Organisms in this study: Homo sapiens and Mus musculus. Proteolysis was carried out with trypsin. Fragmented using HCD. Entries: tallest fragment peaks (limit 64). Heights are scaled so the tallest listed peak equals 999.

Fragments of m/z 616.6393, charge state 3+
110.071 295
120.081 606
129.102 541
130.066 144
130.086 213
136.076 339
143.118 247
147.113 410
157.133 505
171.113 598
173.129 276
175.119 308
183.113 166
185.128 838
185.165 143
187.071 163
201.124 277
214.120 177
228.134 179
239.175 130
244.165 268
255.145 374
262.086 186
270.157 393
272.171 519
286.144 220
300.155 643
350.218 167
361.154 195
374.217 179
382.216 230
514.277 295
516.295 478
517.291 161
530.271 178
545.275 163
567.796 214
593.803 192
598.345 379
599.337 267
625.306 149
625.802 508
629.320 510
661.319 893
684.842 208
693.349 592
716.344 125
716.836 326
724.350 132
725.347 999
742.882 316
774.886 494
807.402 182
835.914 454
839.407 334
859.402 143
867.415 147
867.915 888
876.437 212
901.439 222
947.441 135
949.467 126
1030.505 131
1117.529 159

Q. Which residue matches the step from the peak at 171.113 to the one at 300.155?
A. The separation is 129.042, consistent with glutamate (E) at residue mass 129.043.

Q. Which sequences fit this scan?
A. LGEVQAGWEDLRATM[Oxidation]R
P(correct): 0.99
Also possible: -

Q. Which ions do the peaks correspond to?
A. a2 at 143.12 | b2 at 171.11 | y1 at 175.12 | b3 at 300.16 | y6-CH4SO 2+ at 350.22 | y6 2+ at 382.22 | y10-CH4SO 2+ at 593.80 | y10 2+ at 625.80 | y11-CH4SO 2+ at 629.32 | y11 2+ at 661.32 | y12-CH4SO 2+ at 693.35 | y12-H2O 2+ at 716.34 | y12-NH3 2+ at 716.84 | y12 2+ at 725.35 | y13-CH4SO 2+ at 742.88 | y13 2+ at 774.89 | y14-CH4SO 2+ at 807.40 | y15-CH4SO 2+ at 835.91 | y14 2+ at 839.41 | y15-NH3 2+ at 859.40 | y15 2+ at 867.92